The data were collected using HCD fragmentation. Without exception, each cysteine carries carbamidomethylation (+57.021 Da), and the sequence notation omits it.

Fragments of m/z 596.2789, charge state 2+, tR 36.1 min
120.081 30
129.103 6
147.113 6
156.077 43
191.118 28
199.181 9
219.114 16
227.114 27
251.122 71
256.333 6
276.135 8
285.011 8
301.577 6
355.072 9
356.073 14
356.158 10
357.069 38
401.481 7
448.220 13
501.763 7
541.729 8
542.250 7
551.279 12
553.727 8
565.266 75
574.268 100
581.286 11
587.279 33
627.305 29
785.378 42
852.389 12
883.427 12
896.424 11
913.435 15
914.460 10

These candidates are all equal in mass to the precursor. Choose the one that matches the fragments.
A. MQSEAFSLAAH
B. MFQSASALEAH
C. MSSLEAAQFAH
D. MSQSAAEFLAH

Selected: B, MFQSASALEAH.

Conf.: 0.99
Peak identities:
251.122	a2+
156.077	y1+
785.378	y8+
587.279	parent-H2O++
120.081	F immonium
627.305	y6+
227.114	y2+
913.435	y9+
448.220	y9-H2O++
896.424	y9-NH3+
356.158	y3+
276.135	internal FQ